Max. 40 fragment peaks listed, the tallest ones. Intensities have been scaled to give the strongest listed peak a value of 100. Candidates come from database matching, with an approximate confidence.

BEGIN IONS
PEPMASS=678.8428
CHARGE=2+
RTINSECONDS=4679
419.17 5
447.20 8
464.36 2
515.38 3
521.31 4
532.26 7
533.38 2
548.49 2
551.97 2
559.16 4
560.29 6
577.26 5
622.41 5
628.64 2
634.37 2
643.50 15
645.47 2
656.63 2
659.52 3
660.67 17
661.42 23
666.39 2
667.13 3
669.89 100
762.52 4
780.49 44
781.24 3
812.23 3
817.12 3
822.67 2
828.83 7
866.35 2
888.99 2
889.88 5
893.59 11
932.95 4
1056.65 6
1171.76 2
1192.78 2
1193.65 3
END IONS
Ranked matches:
* QGDYITGTFQVK (prob. 99%)
Monoisotopic mass: 1355.6721 Da
Precursor mass error: -0.8 ppm
Bond coverage: 6 of 11
Precursor neutral mass: 1355.671 Da
Residues the ladder does not order: Q1-G2, T6-G7, F9-K12
Interpreted peaks: 447.20 (b4-NH3); 464.36 (b4); 521.31 (y4); 560.29 (b5-NH3); 577.26 (b5); 622.41 (y5); 661.42 (y6-H2O or b6-NH3); 669.89 (parent-H2O++); 762.52 (y7-H2O); 780.49 (y7); 893.59 (y8); 1056.65 (y9); 1171.76 (y10); 1193.65 (b11-NH3)

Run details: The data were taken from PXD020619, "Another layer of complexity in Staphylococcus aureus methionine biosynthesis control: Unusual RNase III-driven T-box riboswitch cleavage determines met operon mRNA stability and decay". Source species: Staphylococcus aureus subsp. aureus str. Newman. The peptides result from digestion with trypsin. Acquired with CID fragmentation. Fragment m/z values are accurate only to about 0.5.